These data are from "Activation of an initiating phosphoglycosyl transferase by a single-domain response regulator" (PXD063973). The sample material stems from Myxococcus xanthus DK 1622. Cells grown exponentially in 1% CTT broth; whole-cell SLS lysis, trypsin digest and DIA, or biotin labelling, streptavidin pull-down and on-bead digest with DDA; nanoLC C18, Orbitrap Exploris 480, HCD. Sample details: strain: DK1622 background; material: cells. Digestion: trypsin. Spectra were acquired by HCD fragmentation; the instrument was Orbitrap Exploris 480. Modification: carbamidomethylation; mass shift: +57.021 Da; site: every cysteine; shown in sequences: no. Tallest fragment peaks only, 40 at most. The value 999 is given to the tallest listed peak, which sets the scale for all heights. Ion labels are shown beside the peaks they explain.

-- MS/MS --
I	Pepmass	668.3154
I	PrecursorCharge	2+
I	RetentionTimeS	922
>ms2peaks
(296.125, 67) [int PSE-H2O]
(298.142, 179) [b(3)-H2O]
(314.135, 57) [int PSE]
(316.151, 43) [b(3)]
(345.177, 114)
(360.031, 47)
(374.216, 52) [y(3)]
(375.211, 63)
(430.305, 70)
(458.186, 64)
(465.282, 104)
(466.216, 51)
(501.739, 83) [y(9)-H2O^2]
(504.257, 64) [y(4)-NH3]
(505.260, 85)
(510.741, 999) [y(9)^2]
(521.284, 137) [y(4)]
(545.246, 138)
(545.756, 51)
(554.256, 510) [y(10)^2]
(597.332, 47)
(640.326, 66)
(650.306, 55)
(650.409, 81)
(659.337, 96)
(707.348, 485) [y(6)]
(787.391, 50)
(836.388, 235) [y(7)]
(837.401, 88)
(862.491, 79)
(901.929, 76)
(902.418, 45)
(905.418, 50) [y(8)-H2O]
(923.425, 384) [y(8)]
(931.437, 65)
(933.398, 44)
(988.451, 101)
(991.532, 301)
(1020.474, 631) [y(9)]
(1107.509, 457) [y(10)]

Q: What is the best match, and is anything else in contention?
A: {"EVSPSEGEFQAR": 0.99}

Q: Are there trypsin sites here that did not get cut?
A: The peptide contains none.